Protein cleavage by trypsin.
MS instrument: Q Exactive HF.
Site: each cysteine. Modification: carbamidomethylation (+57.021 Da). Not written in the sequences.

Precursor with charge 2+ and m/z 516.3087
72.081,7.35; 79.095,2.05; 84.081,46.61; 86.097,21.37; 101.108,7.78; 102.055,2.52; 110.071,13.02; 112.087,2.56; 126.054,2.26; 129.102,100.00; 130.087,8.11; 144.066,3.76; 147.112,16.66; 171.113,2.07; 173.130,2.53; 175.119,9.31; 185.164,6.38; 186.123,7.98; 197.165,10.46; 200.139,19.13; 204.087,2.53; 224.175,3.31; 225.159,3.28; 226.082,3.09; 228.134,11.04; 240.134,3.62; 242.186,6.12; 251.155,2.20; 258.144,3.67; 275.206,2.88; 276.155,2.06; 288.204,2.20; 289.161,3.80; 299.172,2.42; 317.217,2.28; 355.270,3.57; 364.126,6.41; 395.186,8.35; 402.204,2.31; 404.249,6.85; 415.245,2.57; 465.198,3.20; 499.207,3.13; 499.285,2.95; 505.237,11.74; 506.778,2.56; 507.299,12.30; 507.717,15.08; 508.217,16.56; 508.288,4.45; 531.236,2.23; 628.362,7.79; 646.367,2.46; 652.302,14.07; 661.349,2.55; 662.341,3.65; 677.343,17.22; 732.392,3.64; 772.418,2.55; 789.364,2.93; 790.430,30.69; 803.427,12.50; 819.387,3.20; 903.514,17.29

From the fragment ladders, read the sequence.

For the precursor at m/z 516.3087 in charge state 2+, the neutral mass is 1030.603 Da.

The y ladder begins at 19.018 (water plus a proton) and is read from the C-terminus:
y1 147.112: +128.094 = K
y2 276.155: +129.043 = E
y3 404.249: +128.094 = K
y 677.343: +273.094 = a gap that could be S + W
y 790.430: +113.087 = L/I
y 903.514: +113.084 = L/I
Subtracting the last y ion from MH+: 128.10 = K

Reading from the N-terminal end, the b series starts at a proton (1.007):
b2 242.186: +241.179 = a gap that could be K + L/I
b3 355.270: +113.084 = L/I
b 628.362: +273.092 = a gap that could be S + W
End of the b ladder to MH+ - H2O: 385.24 = unidentified residues

The steps fix KLL[273.092]KEK, where a mass stands for residues that they leave open. Leu and Ile weigh the same, so both are written L.

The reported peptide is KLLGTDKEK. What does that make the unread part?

273.092 = GTD (calculated 273.096)
The whole peptide comes to 1030.602 Da, against 1030.603 measured.

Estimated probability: 99%
Interpreted peaks: 84.081 [immonium K-NH3]; 86.097 [immonium L/I]; 101.108 [a1]; 102.055 [immonium E]; 129.102 [y1-H2O]; 130.087 [y1-NH3]; 147.112 [y1]; 224.175 [b2-H2O]; 225.159 [b2-NH3]; 242.186 [b2]; 258.144 [y2-H2O]; 276.155 [y2]; 355.270 [b3]; 404.249 [y3]; 507.299 [parent-H2O^2]; 628.362 [b6]; 677.343 [y6]; 772.418 [y7-H2O]; 790.430 [y7]; 903.514 [y8]
Probable second peptide in the scan: NLAASSPDKK, charge 2, m/z 515.78; its peaks: 228.134 [b2]; 275.206 [y2]; 299.172 [b3]; 661.349 [y6]; 732.392 [y7]; 803.427 [y8]